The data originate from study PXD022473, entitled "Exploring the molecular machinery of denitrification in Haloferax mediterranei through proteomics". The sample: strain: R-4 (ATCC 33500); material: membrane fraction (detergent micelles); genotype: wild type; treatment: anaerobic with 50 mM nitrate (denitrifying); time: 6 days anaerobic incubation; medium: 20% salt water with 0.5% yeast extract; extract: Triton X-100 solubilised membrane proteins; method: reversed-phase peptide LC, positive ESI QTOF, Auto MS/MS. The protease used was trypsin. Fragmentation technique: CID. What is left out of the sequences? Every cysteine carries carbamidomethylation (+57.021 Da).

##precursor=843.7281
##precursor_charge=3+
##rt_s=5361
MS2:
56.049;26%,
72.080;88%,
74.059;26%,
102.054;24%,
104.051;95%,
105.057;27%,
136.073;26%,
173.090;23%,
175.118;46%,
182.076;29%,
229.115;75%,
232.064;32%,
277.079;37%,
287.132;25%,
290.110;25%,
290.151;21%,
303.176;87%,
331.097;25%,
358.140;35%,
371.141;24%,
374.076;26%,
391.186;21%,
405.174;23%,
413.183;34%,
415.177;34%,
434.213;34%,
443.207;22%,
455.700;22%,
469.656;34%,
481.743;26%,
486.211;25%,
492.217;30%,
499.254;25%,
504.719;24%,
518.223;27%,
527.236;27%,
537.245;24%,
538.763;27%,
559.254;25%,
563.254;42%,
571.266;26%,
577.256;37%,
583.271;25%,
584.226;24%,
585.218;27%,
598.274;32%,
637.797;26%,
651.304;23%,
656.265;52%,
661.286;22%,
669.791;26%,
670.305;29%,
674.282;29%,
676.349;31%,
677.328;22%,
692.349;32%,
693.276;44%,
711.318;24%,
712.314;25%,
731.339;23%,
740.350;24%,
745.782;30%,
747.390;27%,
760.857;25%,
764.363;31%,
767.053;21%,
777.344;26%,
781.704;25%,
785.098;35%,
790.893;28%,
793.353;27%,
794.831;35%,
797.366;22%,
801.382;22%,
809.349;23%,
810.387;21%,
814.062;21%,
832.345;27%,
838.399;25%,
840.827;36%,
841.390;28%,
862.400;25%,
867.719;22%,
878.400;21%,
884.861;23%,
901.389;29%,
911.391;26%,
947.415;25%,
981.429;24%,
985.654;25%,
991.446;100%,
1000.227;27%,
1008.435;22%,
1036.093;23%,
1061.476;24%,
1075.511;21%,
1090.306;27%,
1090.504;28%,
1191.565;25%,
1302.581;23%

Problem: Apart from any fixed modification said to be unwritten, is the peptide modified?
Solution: Yes. Modification(s): oxidation on M3.

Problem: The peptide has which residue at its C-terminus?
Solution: Arginine (R)

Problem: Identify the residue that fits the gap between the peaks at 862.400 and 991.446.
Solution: The observed gap, 129.046, agrees with the residue mass of glutamate (E), 129.043.

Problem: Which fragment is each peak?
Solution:
- y1 +R, 175.118
- y2 +Q, 303.176
- y3 +M, 434.213
- y4 +E, 563.254
- y5 +L, 676.349
- y6 +A, 747.390
- y7 +D, 862.400
- y8 +E, 991.446
- y9 +V, 1090.504
- y10 +T, 1191.565
- y15(2+), 810.387
- b2 +EV, 229.115
- b10, 981.429
- y9-NH3(2+), 537.245
- y11-NH3, 1302.581
- y11-H2O(2+), 651.304
- y15-H2O(2+), 801.382
- b3-H2O, 358.140
- b7-H2O, 674.282
- a1, 102.054
- int(TGQ), 287.132
- int(AFA), 290.151
- int(VEDA), 415.177
- V immonium, 72.080
- T immonium, 74.059
- M immonium, 104.051

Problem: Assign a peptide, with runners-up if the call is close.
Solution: EVM[Oxidation]GTSAFAAATGQTVEDALEMQR
Certainty: high